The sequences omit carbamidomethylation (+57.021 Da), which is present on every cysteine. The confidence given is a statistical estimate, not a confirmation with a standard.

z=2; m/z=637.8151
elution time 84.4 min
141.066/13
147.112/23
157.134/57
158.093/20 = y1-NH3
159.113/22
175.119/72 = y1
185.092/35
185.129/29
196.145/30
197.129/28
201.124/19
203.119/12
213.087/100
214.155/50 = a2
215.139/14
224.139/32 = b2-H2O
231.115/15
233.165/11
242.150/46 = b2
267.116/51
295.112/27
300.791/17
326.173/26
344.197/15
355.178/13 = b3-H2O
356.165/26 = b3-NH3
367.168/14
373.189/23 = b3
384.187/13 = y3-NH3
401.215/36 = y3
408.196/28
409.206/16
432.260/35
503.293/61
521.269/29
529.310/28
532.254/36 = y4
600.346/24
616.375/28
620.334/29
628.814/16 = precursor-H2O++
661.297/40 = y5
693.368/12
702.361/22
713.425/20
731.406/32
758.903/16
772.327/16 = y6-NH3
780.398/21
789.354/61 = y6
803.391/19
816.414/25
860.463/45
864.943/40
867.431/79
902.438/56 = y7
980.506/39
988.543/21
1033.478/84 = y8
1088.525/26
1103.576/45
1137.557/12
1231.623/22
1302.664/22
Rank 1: QLMLQEMPER
Match probability: 0.99
Modifications: none
Calculated monoisotopic mass: 1273.6159 Da
Precursor mass error: -0.2 ppm
Bonds covered: 7 of 9
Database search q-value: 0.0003
Stretches of unproven order: Q1-L2, P8-E9
Likely also present: IAPDLTAQDKEDIASVAR, 3+, precursor 638.34. Ions: 185.129: b2, 503.293: y5, 616.375: y6, 731.406: y7, 988.543: y9, 1231.623: y11, 1302.664: y12

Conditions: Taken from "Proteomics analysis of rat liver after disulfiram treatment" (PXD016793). The specimen is from Rattus norvegicus. The proteins underwent trypsin digestion. Note that the data were acquired on Q Exactive with HCD fragmentation.